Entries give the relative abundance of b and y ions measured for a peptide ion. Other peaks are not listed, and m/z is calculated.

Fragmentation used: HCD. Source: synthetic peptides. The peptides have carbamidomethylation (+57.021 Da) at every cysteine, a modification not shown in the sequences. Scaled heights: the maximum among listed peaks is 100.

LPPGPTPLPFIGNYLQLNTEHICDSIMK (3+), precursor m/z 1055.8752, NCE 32
147.113 64 y1+
211.144 100 b2+
278.153 67 y2+
478.269 54 y4+
563.319 43 b6+
593.296 18 y5+
617.284 11 y10++
660.372 52 b7+
674.305 11 y11++
730.847 16 y12++
753.327 62 y6+
773.456 54 b8+
866.411 48 y7+
1003.470 64 y8+
1017.577 59 b10+
1130.661 15 b11+
1132.513 30 y9+
1150.607 15 b21++
1197.085 41 y20++
1233.560 48 y10+
1301.725 36 b13+
1302.153 20 y22++
1347.603 62 y11+
1444.736 13 b26++
1460.687 57 y12+
1464.789 28 b14+
1478.241 82 y26++
1588.746 23 y13+

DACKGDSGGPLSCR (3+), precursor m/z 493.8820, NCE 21
175.119 1 y1+
187.071 11 b2+
316.663 100 y5++
335.150 6 y2+
345.174 23 y6++
347.102 3 b3+
373.684 4 y7++
396.153 5 b8++
417.200 3 y8++
422.182 43 y3+
424.664 14 b9++
473.190 12 b10++
503.225 2 y10++
529.732 4 b11++
535.266 20 y4+
567.272 4 y11++
573.248 2 b12++
632.318 29 y5+
647.287 34 y12++
689.340 5 y6+
734.277 3 b7+
746.361 3 y7+
791.299 7 b8+
848.320 36 b9+

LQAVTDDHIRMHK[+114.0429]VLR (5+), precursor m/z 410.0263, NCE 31
175.119 29 y1+
242.150 36 b2+
288.203 13 y2+
313.187 25 b3+
387.271 19 y3+
435.256 44 y9+++
473.598 29 y10+++
511.940 45 y11+++
513.303 6 b5+
527.309 37 y7++
545.623 100 y12+++
578.646 6 y13+++
583.851 40 y8++
629.409 13 y4+
652.380 37 y9++
709.893 29 y10++
766.468 4 y5+
767.407 31 y11++
817.931 28 y12++

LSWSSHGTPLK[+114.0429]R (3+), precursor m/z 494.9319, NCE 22
201.123 23 b2+
314.200 8 y4++
417.257 1 y2+
428.701 4 b8++
461.764 2 y7++
474.235 2 b4+
505.281 5 y8++
530.341 1 y3+
548.797 21 y9++
627.394 11 y4+
641.836 100 y10++
685.352 87 y11++
785.463 3 y6+
856.395 4 b8+

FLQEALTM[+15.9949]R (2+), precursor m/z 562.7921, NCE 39
175.119 81 y1+
261.160 63 b2+
322.154 26 y2+
389.218 19 b3+
423.202 100 y3+
518.261 4 b4+
536.286 48 y4+
607.323 96 y5+
736.366 85 y6+
864.424 56 y7+

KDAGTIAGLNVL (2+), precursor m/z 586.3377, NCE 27
132.102 19 y1+
231.170 37 y2+
244.129 4 b2+
315.166 5 b3+
329.182 2 b7++
345.213 7 y3+
357.693 8 b8++
372.188 2 b4+
414.235 21 b9++
471.256 45 b10++
473.235 11 b5+
515.319 2 y5+
520.790 58 b11++
586.320 37 b6+
657.357 27 b7+
699.440 1 y7+
714.378 29 b8+
827.462 33 b9+
941.505 100 b10+
1040.573 15 b11+